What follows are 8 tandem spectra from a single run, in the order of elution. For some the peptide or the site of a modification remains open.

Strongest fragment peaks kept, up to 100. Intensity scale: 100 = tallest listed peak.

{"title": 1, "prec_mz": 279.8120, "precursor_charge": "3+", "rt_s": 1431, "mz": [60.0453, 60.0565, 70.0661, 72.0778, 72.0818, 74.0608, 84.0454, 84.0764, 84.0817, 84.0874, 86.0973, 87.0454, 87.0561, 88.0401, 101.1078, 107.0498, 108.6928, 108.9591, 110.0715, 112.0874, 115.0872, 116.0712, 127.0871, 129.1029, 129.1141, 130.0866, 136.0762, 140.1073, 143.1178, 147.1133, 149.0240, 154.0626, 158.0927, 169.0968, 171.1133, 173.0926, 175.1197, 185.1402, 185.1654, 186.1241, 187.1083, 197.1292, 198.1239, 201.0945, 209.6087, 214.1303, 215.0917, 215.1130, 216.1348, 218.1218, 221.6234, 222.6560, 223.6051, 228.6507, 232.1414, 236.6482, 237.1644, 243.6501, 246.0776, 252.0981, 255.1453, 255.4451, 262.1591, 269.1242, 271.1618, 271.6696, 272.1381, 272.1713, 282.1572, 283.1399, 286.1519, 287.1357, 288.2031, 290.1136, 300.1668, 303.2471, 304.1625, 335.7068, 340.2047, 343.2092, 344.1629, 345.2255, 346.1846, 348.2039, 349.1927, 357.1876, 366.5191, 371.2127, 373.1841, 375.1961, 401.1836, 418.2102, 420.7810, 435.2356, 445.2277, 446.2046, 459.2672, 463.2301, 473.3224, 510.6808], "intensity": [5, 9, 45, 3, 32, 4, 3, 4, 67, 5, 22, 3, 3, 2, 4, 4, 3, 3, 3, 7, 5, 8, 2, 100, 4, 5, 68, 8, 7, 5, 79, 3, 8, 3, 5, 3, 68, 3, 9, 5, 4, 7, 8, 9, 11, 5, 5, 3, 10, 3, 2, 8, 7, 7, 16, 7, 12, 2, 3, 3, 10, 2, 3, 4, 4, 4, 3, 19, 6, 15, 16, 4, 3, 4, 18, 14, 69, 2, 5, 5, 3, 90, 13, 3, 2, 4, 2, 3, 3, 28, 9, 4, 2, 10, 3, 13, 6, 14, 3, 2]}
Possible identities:
- KGNYAER, 0.95
Theoretical neutral mass: 836.4141 Da
Error: +0.1 ppm
Share of listed intensity explained: 39%
Backbone bonds with an ion: 5 of 6
Ion assignments:
84.0454 immonium E-H2O
84.0817 immonium K-NH3
87.0561 immonium N
101.1078 a1
112.0874 immonium R-NH3
129.1141 immonium R
136.0762 immonium Y
158.0927 y1-NH3
169.0968 b2-NH3
175.1197 y1
186.1241 b2
223.6051 b4-NH3++
272.1713 a3
282.1572 b3-H2O
283.1399 b3-NH3
286.1519 y2-H2O
287.1357 y2-NH3
300.1668 b3
304.1625 y2
357.1876 y3-H2O
375.1961 y3
435.2356 a4
446.2046 b4-NH3
463.2301 b4

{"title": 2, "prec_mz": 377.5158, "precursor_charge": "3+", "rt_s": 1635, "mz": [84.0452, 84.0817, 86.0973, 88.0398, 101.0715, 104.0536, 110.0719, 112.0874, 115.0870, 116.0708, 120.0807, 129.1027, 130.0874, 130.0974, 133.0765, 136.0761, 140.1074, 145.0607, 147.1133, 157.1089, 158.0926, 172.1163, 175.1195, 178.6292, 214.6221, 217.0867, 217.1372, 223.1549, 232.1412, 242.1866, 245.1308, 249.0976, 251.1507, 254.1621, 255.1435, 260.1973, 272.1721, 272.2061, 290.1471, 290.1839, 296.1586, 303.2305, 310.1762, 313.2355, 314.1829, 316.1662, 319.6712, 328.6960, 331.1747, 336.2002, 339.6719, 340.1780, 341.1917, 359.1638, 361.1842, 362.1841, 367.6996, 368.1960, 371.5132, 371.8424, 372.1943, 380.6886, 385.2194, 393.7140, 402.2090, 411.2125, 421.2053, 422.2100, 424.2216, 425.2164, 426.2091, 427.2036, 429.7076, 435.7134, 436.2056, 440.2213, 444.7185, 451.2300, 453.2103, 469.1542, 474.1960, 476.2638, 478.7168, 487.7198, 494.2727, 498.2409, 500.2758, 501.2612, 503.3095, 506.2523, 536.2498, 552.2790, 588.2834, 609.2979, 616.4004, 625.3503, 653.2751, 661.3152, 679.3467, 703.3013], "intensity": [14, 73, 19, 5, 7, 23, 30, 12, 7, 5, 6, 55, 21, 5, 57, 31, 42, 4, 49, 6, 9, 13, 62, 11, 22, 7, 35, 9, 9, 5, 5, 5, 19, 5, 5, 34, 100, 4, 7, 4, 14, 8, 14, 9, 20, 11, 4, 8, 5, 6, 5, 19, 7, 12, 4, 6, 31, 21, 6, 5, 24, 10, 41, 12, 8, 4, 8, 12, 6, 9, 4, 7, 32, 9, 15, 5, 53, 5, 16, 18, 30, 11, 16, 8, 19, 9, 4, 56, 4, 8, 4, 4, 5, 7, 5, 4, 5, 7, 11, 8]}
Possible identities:
- RRDSYYDR, 0.90
Theoretical neutral mass: 1129.5265 Da
Error: -0.8 ppm
Share of listed intensity explained: 16%
Backbone bonds with an ion: 6 of 7
From protein: Transformer-2 protein homolog alpha (TRA2A, Q13595)
Species: Homo sapiens
Ion assignments:
88.0398 immonium D
112.0874 immonium R-NH3
136.0761 immonium Y
157.1089 b2++
158.0926 y1-NH3
175.1195 y1
214.6221 b3++
290.1471 y2
339.6719 b5++
371.5132 precursor-H2O+++
371.8424 precursor-NH3+++
411.2125 b3-NH3
421.2053 b6++
453.2103 y3
478.7168 b7++
487.7198 y7++
498.2409 b4-NH3
661.3152 b5-NH3
703.3013 y5

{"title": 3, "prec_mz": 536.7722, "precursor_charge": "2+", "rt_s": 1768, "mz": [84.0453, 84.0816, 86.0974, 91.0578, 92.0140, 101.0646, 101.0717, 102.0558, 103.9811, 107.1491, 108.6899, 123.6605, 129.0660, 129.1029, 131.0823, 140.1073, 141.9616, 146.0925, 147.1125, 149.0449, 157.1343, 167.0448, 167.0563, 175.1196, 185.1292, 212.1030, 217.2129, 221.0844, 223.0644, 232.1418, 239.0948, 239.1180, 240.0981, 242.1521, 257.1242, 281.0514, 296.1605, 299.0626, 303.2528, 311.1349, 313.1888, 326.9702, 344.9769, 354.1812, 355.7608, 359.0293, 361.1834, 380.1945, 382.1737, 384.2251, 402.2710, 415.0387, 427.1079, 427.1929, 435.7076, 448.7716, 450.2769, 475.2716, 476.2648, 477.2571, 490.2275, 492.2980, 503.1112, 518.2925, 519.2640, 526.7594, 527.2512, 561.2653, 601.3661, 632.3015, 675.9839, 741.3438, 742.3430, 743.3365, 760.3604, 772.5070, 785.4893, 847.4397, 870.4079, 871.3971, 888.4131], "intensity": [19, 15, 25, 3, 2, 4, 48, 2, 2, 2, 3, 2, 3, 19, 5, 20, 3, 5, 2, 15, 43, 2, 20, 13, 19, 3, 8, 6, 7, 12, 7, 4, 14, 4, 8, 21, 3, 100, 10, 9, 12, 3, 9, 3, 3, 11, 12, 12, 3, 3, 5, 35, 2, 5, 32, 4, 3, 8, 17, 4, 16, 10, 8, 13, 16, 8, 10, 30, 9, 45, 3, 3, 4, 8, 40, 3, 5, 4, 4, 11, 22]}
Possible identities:
- ALQQAAEEGR, 0.99
Theoretical neutral mass: 1071.5309 Da
Error: -1.0 ppm
Share of listed intensity explained: 43%
Backbone bonds with an ion: 8 of 9
From protein: Necdin (NDN, Q99608)
Species: Homo sapiens
Ion assignments:
84.0453 immonium E-H2O
86.0974 immonium L/I
101.0717 immonium Q
102.0558 immonium E
157.1343 a2
175.1196 y1
185.1292 b2
232.1418 y2
296.1605 b3-NH3
313.1888 b3
361.1834 y3
435.7076 y8-H2O++
490.2275 y4
561.2653 y5
632.3015 y6
743.3365 y7-NH3
760.3604 y7
870.4079 y8-H2O
871.3971 y8-NH3
888.4131 y8

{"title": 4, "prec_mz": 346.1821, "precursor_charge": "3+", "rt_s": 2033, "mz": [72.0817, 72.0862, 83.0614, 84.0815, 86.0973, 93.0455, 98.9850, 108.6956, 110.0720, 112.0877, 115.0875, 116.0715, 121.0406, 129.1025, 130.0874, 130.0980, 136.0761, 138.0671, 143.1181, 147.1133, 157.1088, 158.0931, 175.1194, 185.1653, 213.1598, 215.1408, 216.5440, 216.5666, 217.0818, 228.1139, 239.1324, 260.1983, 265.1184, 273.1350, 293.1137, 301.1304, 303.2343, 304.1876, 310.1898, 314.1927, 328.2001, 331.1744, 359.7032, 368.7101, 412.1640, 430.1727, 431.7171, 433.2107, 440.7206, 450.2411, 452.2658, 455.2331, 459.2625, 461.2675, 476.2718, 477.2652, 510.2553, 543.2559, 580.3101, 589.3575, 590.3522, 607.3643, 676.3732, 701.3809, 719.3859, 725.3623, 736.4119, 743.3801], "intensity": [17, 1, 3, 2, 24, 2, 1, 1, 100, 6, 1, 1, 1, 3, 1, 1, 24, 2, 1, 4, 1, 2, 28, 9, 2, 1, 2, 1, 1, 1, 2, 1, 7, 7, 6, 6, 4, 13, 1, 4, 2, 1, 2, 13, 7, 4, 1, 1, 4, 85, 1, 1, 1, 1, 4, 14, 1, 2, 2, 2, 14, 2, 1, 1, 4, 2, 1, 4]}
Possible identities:
- HYELYRR, 0.99
Theoretical neutral mass: 1035.5250 Da
Error: -0.5 ppm
Share of listed intensity explained: 75%
Backbone bonds with an ion: 5 of 6
Ion assignments:
86.0973 immonium L/I
110.0720 immonium H
112.0877 immonium R-NH3
136.0761 immonium Y
157.1088 y1-H2O
158.0931 y1-NH3
175.1194 y1
239.1324 y3-NH3++
265.1184 internal YE-CO
273.1350 a2
293.1137 internal YE
301.1304 b2
304.1876 y4++
314.1927 y2-NH3
359.7032 y5-H2O++
368.7101 y5++
412.1640 b3-H2O
430.1727 b3
431.7171 b6++
450.2411 y6++
476.2718 y3-H2O
543.2559 b4
589.3575 y4-H2O
607.3643 y4
719.3859 y5-NH3
736.4119 y5

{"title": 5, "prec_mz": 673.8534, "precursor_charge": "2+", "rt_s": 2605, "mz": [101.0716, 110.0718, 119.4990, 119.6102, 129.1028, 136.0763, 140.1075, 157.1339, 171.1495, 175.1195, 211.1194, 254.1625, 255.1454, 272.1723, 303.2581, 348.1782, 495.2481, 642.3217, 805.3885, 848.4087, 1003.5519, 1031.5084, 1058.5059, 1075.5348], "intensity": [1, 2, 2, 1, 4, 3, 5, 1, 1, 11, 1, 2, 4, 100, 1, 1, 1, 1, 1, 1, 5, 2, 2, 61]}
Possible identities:
- ARHFFTVTDPR, 0.60
Ion assignments:
110.0718 immonium H
175.1195 y1
211.1194 b2-NH3
254.1625 y2-H2O
255.1454 y2-NH3
272.1723 y2
348.1782 b3-NH3
495.2481 b4-NH3
642.3217 b5-NH3
1058.5059 b9-NH3
1075.5348 b9

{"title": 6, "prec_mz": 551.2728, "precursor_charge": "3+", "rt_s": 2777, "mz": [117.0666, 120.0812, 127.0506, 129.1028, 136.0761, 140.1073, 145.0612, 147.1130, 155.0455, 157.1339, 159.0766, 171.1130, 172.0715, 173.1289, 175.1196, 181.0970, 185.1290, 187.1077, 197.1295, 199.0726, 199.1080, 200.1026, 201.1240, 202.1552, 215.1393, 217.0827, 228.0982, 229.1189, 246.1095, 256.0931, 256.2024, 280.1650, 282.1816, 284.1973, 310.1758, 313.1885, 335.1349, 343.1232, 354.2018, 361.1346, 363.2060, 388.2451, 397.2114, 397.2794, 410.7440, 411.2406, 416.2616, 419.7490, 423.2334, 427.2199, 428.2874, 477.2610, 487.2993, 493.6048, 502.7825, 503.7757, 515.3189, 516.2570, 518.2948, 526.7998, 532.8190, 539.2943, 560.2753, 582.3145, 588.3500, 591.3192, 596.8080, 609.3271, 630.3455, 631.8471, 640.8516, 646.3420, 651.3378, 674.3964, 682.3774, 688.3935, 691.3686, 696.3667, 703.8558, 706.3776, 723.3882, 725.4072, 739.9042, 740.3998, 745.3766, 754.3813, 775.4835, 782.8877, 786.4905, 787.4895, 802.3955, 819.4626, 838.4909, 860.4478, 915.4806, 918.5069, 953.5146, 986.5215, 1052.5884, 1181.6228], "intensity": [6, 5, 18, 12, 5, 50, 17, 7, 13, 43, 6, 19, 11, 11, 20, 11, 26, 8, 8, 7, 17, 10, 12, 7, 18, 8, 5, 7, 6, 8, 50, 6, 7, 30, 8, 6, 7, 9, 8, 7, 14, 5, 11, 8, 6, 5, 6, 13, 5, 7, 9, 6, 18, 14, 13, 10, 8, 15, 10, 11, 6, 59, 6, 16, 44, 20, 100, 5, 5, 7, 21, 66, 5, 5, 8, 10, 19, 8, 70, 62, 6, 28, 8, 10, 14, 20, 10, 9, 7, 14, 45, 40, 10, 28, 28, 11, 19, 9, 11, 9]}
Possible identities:
- SGTDVDAANLRETFR, 0.99
Theoretical neutral mass: 1650.7962 Da
Error: +0.2 ppm
Share of listed intensity explained: 28%
Backbone bonds with an ion: 10 of 14
From protein: Caspase-3 (CASP3, P42574)
Species: Homo sapiens
Ion assignments:
117.0666 a2
120.0812 immonium F
127.0506 b2-H2O
145.0612 b2
175.1196 y1
228.0982 b3-H2O
246.1095 b3
343.1232 b4-H2O
361.1346 b4
411.2406 y6++
423.2334 y3
503.7757 y8++
539.2943 y9++
596.8080 y10++
646.3420 y11++
703.8558 y12++
745.3766 y13-H2O++
754.3813 y13++
782.8877 y14++

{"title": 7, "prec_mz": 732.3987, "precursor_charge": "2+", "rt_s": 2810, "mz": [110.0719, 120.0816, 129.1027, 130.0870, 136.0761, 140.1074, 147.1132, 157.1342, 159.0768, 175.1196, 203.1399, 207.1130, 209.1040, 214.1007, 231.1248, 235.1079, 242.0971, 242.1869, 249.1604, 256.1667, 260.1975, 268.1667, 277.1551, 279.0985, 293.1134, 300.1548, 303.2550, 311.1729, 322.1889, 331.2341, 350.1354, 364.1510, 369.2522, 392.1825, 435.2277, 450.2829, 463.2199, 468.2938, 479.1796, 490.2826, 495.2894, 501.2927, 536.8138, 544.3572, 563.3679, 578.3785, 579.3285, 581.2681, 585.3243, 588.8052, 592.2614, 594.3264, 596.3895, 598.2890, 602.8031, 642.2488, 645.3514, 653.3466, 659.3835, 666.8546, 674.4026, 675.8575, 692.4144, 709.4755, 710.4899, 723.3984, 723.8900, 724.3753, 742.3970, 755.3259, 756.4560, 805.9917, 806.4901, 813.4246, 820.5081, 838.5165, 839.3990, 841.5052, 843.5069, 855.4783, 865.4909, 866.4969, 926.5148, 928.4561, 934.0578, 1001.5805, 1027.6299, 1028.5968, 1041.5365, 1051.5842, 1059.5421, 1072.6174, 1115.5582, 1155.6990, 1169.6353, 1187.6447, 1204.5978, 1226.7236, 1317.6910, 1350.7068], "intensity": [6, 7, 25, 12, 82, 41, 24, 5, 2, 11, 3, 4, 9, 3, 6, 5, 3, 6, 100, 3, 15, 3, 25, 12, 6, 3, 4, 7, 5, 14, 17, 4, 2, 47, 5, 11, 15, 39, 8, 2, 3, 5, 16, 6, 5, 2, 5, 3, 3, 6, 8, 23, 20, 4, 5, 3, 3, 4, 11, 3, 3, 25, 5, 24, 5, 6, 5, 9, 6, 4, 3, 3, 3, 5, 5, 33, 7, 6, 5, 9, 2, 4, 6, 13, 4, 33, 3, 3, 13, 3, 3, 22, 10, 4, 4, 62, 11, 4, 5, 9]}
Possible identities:
- LYDAYELKHALK, 0.99
Theoretical neutral mass: 1462.7820 Da
Error: +0.6 ppm
Share of listed intensity explained: 73%
Backbone bonds with an ion: 11 of 11
From protein: Annexin A5 (ANXA5, P08758)
Species: Homo sapiens
Ion assignments:
110.0719 immonium H
129.1027 y1-H2O
130.0870 y1-NH3
136.0761 immonium Y
147.1132 y1
207.1130 internal AY-CO
209.1040 internal HA
235.1079 internal AY
242.1869 y2-H2O
249.1604 a2
260.1975 y2
277.1551 b2
279.0985 internal YD
293.1134 internal YE
322.1889 internal HAL
331.2341 y3
350.1354 internal YDA
364.1510 internal AYE
392.1825 b3
435.2277 a4
450.2829 y4-H2O
463.2199 b4
468.2938 y4
479.1796 internal DAYE
501.2927 y8++
536.8138 y9++
585.3243 y10-H2O++
594.3264 y10++
596.3895 y5
602.8031 b10++
666.8546 y11-H2O++
675.8575 y11++
709.4755 y6
723.3984 precursor-H2O++
723.8900 precursor-NH3++
755.3259 b6
820.5081 y7-H2O
838.5165 y7
1001.5805 y8
1072.6174 y9
1115.5582 b9-H2O
1169.6353 y10-H2O
1187.6447 y10
1204.5978 b10
1317.6910 b11
1350.7068 y11

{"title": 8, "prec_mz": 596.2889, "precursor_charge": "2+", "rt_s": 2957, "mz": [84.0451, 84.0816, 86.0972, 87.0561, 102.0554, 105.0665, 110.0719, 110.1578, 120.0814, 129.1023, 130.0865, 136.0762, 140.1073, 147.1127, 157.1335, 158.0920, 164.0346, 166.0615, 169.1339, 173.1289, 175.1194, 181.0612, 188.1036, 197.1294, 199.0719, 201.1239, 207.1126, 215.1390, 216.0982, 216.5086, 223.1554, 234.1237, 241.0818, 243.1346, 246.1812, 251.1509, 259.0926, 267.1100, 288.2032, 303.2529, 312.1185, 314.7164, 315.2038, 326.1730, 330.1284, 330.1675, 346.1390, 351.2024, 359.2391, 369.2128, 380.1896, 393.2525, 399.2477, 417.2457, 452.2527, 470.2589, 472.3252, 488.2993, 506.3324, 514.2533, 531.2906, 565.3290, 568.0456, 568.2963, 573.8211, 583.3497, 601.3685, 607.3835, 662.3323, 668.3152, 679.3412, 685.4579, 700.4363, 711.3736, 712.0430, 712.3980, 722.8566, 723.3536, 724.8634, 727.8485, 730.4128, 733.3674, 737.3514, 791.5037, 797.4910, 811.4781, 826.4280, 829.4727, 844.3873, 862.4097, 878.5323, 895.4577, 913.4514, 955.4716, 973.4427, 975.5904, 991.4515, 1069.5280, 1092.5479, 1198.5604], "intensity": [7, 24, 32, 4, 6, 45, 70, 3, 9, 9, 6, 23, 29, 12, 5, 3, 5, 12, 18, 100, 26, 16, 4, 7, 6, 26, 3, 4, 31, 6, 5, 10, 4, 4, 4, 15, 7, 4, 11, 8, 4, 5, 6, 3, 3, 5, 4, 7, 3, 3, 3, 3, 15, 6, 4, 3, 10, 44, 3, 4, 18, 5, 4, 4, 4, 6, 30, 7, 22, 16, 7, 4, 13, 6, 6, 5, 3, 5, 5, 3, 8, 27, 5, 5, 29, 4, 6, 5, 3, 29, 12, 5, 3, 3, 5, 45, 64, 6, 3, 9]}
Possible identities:
- SIEEAMNEIR, 0.99
Theoretical neutral mass: 1190.5601 Da
Error: +2.6 ppm
Share of listed intensity explained: 33%
Backbone bonds with an ion: 8 of 9
From protein: Sperm-associated antigen 7 (SPAG7, O75391)
Species: Homo sapiens
Ion assignments:
84.0451 immonium E-H2O
86.0972 immonium L/I
87.0561 immonium N
102.0554 immonium E
158.0920 y1-NH3
173.1289 a2
175.1194 y1
201.1239 b2
288.2032 y2
312.1185 internal EEA-H2O
330.1284 internal EEA
330.1675 b3
417.2457 y3
531.2906 y4
662.3323 y5
733.3674 y6
862.4097 y7
973.4427 y8-H2O
991.4515 y8

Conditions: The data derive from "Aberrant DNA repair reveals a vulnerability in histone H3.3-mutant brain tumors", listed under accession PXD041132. The origin of the sample is Homo sapiens. Sample conditions: strain: U2OS; material: cells (histone gel bands from total extract). Protease: trypsin. Mass spectrometer Q Exactive HF, fragmentation HCD.